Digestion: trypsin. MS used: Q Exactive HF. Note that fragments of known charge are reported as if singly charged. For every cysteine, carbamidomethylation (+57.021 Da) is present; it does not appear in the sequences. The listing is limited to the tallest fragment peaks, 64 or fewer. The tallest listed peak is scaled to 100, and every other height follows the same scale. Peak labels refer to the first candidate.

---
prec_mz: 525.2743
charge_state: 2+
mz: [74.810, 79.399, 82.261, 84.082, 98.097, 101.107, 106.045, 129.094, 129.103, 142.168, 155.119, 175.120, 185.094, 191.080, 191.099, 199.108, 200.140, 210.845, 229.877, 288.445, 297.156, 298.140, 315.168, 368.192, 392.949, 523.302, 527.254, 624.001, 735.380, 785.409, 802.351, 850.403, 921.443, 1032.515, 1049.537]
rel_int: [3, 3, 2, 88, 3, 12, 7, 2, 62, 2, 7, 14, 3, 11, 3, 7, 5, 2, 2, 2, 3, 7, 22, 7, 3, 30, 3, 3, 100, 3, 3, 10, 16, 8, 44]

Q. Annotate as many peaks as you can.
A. y1 = 175.120, y4 = 523.302, y6 = 735.380, y6(2+) = 368.192, y7 = 850.403, y8 = 921.443, b2 = 200.140, b3 = 315.168, b5 = 527.254, b3-H2O = 297.156, b3-NH3 = 298.140, a1 = 101.107, prec = 1049.537, K-NH3 immonium = 84.082

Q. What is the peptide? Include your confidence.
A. KADPDYGKR, 99%